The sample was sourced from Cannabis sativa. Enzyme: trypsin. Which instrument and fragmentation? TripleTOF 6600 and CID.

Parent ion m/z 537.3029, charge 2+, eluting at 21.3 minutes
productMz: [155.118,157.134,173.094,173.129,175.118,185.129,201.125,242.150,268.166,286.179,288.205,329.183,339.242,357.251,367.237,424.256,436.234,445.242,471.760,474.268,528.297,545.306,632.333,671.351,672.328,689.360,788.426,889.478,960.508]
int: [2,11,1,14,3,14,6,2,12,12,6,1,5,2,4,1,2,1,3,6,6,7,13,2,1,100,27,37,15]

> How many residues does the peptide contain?
A total of 11 residues.

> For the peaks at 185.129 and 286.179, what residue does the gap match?
For a gap of 101.050, the match is threonine (T), with residue mass 101.048.

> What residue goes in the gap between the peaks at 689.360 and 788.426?
The spacing of 99.066 matches valine (V), whose residue mass is 99.068.

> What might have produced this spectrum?
IATVGSAGEIR
Estimated confidence: firm
Could also be: none in contention

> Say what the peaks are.
a2	157.134
AT internal	173.094
TV-28 internal	173.129
y1	175.118
b2	185.129
TV internal	201.125
b3-18	268.166
b3	286.179
y2	288.205
ATVG internal	329.183
b4-18	367.237
b5-18	424.256
y9-18(2+)	436.234
y9(2+)	445.242
y10-18(2+)	471.760
y4	474.268
precursor-18(2+)	528.297
y5	545.306
y6	632.333
y7-18	671.351
y7-17	672.328
y7	689.360
y8	788.426
y9	889.478
y10	960.508

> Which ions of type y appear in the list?
y1, y2, y4, y5, y6, y7, y8, y9 and y10.

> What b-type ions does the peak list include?
b2 and b3.